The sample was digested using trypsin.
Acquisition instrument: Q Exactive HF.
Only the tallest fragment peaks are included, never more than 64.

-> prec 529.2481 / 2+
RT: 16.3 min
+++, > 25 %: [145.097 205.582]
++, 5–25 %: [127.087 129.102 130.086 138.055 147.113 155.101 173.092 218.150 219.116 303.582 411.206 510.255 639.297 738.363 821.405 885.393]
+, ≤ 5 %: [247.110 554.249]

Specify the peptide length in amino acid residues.
Residue count: 9.

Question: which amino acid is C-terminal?
Lysine (K)

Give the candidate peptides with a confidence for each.
TAM(ox)VEYEAK [confident]

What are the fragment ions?
- 145.097: a2
- 173.092: b2
- 218.150: y2
- 738.363: y6
- 510.255: y4
- 821.405: y7-CH4SO
- 639.297: y5
- 219.116: internal M(ox)V-CO
- 129.102: y1-H2O
- 130.086: y1-NH3
- 147.113: y1
- 885.393: y7
- 247.110: internal M(ox)V

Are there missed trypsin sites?
None present.